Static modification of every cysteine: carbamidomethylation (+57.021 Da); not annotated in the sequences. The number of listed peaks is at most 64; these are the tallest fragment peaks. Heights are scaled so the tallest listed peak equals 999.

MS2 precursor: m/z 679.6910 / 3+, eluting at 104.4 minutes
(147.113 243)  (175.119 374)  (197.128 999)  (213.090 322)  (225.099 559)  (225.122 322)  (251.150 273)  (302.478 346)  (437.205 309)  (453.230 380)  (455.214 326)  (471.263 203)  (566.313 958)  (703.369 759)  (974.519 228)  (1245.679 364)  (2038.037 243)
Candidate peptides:
* (pyro)-QIETLSHTGLSALHLMFR 0.90
Modified residues: cyclisation to pyroglutamate on the N-terminus
Error: -0.1 ppm
Share of listed intensity explained: 81%
Bonds covered: 8 of 17
Residues the ladder does not order: Q1-I2, E3-T4, L5-H7, T8-L10, S11-L13, M16-F17
What each peak is: y1 +R = 175.119 | y3 +MF = 453.230 | y4 +L = 566.313 | y5 +H = 703.369 | y8 +SAL = 974.519 | y11 +TGL = 1245.679 | b2 +(pyro)-QI = 225.122 | b4 +ET = 455.214 | b4-H2O = 437.205 | a2 = 197.128 | int(SH) = 225.099 | int(LH) = 251.150

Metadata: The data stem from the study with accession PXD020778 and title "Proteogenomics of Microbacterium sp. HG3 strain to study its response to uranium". The sample was obtained from Microbacterium sp. Cleaved with trypsin. The measurements were made on Q Exactive HF.